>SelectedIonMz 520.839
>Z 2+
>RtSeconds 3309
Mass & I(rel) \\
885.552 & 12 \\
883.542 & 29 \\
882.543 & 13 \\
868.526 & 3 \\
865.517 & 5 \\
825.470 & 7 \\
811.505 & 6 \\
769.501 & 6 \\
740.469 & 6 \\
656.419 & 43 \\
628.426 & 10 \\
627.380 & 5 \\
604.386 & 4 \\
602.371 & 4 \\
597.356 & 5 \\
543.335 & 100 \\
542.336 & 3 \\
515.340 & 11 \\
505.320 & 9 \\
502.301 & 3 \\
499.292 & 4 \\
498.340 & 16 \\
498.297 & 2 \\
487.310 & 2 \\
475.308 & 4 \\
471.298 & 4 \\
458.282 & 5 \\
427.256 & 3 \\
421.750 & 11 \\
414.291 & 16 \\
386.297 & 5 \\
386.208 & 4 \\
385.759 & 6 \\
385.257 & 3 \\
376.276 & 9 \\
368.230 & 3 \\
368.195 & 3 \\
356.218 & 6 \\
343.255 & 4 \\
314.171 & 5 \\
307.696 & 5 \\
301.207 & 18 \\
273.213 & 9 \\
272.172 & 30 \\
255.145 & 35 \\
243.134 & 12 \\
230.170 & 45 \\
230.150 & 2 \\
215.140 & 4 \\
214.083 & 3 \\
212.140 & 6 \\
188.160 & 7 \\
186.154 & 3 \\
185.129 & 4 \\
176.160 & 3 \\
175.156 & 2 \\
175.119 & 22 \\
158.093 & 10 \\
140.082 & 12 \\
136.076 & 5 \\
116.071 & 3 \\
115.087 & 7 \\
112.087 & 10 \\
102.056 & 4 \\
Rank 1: [TMT6plex]-ALEIIPR
Confidence: firm
Mods: a TMT 6/10/11-plex tag on the N-terminus
Explained intensity: 65%
From protein: T-complex protein 1 subunit eta (Cct7, P80313)
Organism: Mus musculus
Observed mass: 1039.663 Da
Residues the ladder does not order: none
Marked peaks:
imm E	102.056
imm R-NH3	112.087
y1-NH3	158.093
y1	175.119
internal-LE-CO	215.140
cleaved tag	230.170
internal-LE	243.134
y2-NH3	255.145
y2	272.172
a1	273.213
b1	301.207
internal-LEI	356.218
y3-NH3	368.230
y3	385.257
a2	386.297
b2	414.291
y4	498.340
a3	515.340
b3	543.335
y5	627.380
a4	628.426
b4	656.419
y6	740.469
b5	769.501

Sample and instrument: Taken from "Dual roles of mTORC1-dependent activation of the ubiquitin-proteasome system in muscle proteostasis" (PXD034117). This one is from Mus musculus. Experimental condition: material: skeletal muscle. Cleaved with trypsin. The mass spectrometer was Q Exactive HF.